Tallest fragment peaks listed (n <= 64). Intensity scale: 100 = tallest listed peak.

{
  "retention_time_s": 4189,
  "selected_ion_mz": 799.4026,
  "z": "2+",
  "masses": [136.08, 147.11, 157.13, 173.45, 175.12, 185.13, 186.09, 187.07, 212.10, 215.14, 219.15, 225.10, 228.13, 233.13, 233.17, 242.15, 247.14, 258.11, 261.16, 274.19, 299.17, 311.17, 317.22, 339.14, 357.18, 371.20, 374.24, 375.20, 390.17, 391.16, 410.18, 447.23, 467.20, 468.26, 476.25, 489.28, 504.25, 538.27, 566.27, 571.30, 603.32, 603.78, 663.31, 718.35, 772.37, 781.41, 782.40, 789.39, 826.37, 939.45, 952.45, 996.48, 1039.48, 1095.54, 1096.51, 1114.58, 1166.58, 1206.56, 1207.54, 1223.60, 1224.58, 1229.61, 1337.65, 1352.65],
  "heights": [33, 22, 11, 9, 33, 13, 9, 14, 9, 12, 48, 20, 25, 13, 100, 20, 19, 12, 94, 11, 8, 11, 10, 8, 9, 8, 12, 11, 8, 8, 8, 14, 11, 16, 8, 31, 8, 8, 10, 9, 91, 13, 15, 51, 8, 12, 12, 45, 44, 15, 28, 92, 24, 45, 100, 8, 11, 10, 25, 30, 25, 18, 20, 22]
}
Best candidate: IFLQGSYAN(deam)NTNVR
Confidence: 0.90
Competing matches: IFLQGSYANN(deam)TNVR 0.05
Same sequence; the site is what is uncertain.
Monoisotopic mass: 1596.7896 Da
Precursor error: +0.6 ppm
Bond coverage: 11 of 13
From protein: Uncharacterized protein (HMPREF0397_1984, D5RFJ9)
Location: 69-82
Stretches of unproven order: I1-F2, T11-N12
Assigned peaks (top candidate):
- 136.08: Imm-Y
- 175.12: y1
- 186.09: QG internal
- 187.07: AN(deam) internal
- 233.17: a2
- 242.15: LQ internal
- 261.16: b2
- 274.19: y2
- 299.17: LQG internal
- 371.20: y3-17
- 374.24: b3
- 489.28: y4
- 603.32: y5
- 603.78: y11-18^2
- 718.35: y6
- 772.37: y7-17
- 789.39: y7
- 952.45: y8
- 1039.48: y9
- 1096.51: y10
- 1206.56: y11-18
- 1207.54: y11-17
- 1337.65: y12

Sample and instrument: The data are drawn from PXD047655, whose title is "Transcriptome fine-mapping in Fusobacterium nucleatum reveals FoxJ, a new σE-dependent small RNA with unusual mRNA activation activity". The sample originates from Fusobacterium nucleatum subsp. nucleatum ATCC 23726. Recorded for this sample: strain: ATCC 23726; material: cells; genome: NZ_CP028109.1. Digested with trypsin. These are HCD spectra acquired on Orbitrap Fusion.